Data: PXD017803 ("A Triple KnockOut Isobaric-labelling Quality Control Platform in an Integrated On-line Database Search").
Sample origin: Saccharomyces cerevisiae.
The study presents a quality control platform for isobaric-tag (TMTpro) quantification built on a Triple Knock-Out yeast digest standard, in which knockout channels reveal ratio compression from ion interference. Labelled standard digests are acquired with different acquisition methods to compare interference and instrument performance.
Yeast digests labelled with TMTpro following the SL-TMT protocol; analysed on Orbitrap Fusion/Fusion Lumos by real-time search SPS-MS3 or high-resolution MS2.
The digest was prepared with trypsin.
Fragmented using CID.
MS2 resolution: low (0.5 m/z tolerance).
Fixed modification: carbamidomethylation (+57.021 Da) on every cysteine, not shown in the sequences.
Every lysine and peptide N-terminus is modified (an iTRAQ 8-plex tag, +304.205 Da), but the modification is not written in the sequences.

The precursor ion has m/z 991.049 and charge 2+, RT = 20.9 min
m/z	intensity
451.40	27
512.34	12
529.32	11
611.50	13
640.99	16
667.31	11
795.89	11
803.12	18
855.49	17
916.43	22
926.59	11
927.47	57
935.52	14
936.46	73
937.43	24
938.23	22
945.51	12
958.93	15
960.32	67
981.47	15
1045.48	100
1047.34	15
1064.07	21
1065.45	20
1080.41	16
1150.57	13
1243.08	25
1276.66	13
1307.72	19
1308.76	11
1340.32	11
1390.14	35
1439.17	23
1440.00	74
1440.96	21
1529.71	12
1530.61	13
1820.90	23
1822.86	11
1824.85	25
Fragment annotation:
451.40  y1
936.46  y5
1065.45  y6
1307.72  y8
916.43  b5
1045.48  b6
1530.61  b10
529.32  b2-NH3
937.43  y5 iso1
1308.76  y8 iso1
Call: LQQELEPEVCK
Assignment confidence: almost certain
Bond coverage: 4 of 10; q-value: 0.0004; Organism: Saccharomyces cerevisiae; Residues the ladder does not order: L1-Q3, E4-L5, P7-C10